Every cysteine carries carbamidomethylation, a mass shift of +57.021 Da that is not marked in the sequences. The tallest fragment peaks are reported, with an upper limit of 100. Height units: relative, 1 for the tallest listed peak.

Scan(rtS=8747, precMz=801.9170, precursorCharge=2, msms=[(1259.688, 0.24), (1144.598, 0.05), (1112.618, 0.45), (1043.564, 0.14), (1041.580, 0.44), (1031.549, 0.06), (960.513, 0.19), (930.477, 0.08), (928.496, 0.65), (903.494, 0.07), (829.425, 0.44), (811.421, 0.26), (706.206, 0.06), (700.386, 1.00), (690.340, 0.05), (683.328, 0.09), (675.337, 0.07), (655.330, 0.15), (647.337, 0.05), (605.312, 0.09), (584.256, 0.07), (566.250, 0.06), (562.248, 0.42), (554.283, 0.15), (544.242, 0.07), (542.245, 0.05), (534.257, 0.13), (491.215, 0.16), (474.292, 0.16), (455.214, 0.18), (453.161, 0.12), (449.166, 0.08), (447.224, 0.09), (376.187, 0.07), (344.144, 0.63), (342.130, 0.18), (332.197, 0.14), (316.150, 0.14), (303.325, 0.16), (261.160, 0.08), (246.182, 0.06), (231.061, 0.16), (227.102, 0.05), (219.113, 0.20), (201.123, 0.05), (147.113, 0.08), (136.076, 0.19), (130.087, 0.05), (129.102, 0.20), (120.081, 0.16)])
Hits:
1. DDIFALVEPEDLVK	0.99
Precursor error: +0.4 ppm
Matched intensity: 80%
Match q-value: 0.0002
Order not shown by the fragments: P9-E10, D11-L12
Marked peaks: 147.113 = y1 | 246.182 = y2 | 474.292 = y4 | 700.386 = y6 | 829.425 = y7 | 928.496 = y8 | 1041.580 = y9 | 1112.618 = y10 | 1259.688 = y11 | 231.061 = b2 | 344.144 = b3 | 491.215 = b4 | 562.248 = b5 | 675.337 = b6 | 129.102 = y1-18 | 130.087 = y1-17 | 811.421 = y7-18 | 544.242 = b5-18 | 316.150 = a3 | 534.257 = a5 | 647.337 = a6 | 219.113 = internal FA | 227.102 = internal EP | 261.160 = internal IF | 332.197 = internal IFA | 342.130 = internal PED | 376.187 = internal DIF | 447.224 = internal DIFA | 455.214 = internal VEPE | 554.283 = internal PEDLV | 120.081 = immonium F

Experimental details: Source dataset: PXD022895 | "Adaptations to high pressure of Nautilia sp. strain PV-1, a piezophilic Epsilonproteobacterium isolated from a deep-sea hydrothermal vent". Taxon: Nautilia sp. PV-1. Experimental condition: strain: PV-1; material: cells; genome: NZ_CP026530. Proteins were digested with trypsin. Data acquired on Q Exactive HF.